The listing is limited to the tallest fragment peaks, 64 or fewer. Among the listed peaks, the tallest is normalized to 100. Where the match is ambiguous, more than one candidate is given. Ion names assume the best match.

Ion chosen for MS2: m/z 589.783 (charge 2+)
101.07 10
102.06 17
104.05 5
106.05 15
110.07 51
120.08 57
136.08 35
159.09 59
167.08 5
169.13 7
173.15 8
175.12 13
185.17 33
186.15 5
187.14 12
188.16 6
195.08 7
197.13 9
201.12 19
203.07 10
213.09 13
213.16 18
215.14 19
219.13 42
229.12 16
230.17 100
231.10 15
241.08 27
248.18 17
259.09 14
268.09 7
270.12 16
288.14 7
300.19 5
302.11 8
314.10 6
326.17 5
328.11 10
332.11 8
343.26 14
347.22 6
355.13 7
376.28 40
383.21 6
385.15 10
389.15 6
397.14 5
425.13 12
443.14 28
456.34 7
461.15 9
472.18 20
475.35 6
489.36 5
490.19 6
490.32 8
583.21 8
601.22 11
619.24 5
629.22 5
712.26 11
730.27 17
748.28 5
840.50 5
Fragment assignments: [(106.05, "y1 +S"), (219.13, "y2 +L"), (259.09, "b2 +EE"), (461.15, "b4 +SD"), (748.28, "b6 +WT"), (201.12, "y2-H2O"), (300.19, "y3-H2O"), (241.08, "b2-H2O"), (328.11, "b3-H2O"), (443.14, "b4-H2O"), (629.22, "b5-H2O"), (730.27, "b6-H2O"), (102.06, "a1"), (231.10, "a2"), (314.10, "internal-ESD-H2O"), (332.11, "internal-ESD"), (389.15, "internal-SDW"), (490.19, "internal-SDWT"), (159.09, "immonium W")]
Putative IDs:
- EESDWTIVLS, probability 99%
Molecular formula: C52H79N11O20; Theoretical neutral mass: 1177.5503 Da; Share of listed intensity explained: 31%; From protein: Branched-chain-amino-acid aminotransferase, cytosolic (BCAT1, P54687); Location: 377-386; Measured neutral mass: 1177.551 Da

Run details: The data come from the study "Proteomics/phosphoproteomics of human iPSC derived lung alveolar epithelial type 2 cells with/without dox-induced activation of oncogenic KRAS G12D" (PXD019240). The sample analysed here came from Homo sapiens. Digestion of the proteins employed trypsin. MS used: Q Exactive HF-X. Multiply charged fragments may be listed at their singly charged m/z, since the data were charge-deconvoluted.